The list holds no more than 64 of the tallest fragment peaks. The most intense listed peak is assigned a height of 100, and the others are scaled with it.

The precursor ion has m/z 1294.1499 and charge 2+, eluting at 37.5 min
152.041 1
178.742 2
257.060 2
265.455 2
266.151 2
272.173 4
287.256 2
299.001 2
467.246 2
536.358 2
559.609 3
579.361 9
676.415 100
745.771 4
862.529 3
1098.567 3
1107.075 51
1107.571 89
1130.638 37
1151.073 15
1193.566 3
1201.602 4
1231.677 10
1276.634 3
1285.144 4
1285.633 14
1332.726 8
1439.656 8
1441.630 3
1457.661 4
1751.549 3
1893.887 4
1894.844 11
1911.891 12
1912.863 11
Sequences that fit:
* NATSPPAGSN[Deamidated]GNSVTTPGNSVPPPLPR 0.70
* NATSPPAGSNGN[Deamidated]SVTTPGNSVPPPLPR 0.15
The peaks do not settle the modification site.
From protein: WD repeat-containing protein 20 (WDR20, Q8TBZ3); Residues: 405-431; Observed mass: 2586.285 Da
Interpreted peaks, taking the likeliest candidate: y6 (676.42); y23++ (1107.57); y11 (1130.64); y24++ (1151.07); prec-NH3++ (1285.63); b21 (1911.89); b21-NH3 (1894.84); y12 (1231.68); y5 (579.36); y13 (1332.73); b16-H2O (1439.66); y2 (272.17); b16 (1457.66); y25++ (1201.60); prec-H2O++ (1285.14); b21-H2O (1893.89); y23-H2O++ (1098.57); y8 (862.53); int. PPA (266.15)

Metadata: Organism: Homo sapiens. Note that fragmentation was by HCD.